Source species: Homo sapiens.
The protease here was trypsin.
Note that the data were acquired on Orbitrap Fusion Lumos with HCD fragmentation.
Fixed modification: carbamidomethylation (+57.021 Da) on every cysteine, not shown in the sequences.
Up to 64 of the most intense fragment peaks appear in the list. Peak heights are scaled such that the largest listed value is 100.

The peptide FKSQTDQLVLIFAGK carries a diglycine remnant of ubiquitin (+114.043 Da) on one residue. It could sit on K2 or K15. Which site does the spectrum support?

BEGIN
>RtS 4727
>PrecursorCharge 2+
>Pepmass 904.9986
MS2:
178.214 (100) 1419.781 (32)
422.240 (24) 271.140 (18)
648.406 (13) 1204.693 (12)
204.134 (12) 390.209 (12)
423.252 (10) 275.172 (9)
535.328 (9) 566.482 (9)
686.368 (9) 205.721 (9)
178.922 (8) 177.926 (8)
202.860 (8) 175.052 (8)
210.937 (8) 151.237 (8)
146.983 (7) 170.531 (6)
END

The peptide is FK[+114.0429]SQTDQLVLIFAGK, with the modification on K2. Evidence: y4 at 422.240, y6 at 648.406 and y13 at 1419.781. Fits K2. Does not fit K15.

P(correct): 0.99
Peaks accounted for:
m/z 204.13: y2
m/z 275.17: y3
m/z 422.24: y4
m/z 535.33: y5
m/z 648.41: y6
m/z 1204.69: y11
m/z 1419.78: y13
m/z 390.21: b2